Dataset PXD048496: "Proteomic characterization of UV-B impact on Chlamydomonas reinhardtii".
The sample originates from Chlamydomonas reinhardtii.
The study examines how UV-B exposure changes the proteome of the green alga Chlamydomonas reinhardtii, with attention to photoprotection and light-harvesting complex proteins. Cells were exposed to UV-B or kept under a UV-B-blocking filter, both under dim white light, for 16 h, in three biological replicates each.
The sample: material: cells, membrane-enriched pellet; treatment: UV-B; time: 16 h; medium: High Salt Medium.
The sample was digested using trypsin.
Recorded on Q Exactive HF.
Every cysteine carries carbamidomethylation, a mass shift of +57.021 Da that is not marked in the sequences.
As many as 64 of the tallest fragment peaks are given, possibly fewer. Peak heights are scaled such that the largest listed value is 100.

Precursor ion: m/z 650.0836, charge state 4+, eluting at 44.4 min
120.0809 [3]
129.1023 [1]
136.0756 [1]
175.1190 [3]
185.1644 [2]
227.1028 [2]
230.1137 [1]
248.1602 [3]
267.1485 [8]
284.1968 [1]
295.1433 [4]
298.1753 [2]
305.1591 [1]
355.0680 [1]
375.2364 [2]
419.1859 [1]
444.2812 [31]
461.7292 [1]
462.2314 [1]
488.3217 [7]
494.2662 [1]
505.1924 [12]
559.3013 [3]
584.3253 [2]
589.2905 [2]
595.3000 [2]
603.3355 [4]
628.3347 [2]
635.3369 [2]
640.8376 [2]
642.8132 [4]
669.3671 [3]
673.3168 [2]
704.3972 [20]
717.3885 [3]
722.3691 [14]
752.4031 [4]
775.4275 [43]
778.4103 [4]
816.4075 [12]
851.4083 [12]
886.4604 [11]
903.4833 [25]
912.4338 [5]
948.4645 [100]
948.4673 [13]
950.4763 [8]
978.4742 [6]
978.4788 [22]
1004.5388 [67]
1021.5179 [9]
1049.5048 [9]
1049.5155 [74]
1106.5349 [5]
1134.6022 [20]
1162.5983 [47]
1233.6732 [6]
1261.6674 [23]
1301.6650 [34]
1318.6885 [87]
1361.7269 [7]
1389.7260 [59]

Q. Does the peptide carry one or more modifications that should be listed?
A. Yes. Reportable: oxidation on M16.

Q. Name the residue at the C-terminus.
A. Lysine, K.

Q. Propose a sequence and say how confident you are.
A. LVAYHEAGHALVGALM[Oxidation]PEYDPVTK
Estimated probability: 99%
Next best: -

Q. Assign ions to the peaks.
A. b13 1318.6885 | b10 1049.5155 | b14 1389.7260 | b11 1162.5983 | y4 444.2812 | b12 1261.6674 | b9 978.4788 | a11 1134.6022 | y6 722.3691 | y8 948.4673 | y7 851.4083 | internal PEYD 505.1924 | a10 1021.5179 | a14 1361.7269 | a12 1233.6732 | y2 248.1602 | a2 185.1644 | internal PE 227.1028 | internal PVT 298.1753 | y1-H2O 129.1023 | b3 284.1968 | immonium Y 136.0756
Probable co-eluting peptide: FFTQATDIISR/2 at m/z 649.84, with y1 175.1190 | b2 295.1433 | y3 375.2364 | y4 488.3217 | y6 704.3972 | y7 775.4275 | y8 903.4833 | y9 1004.5388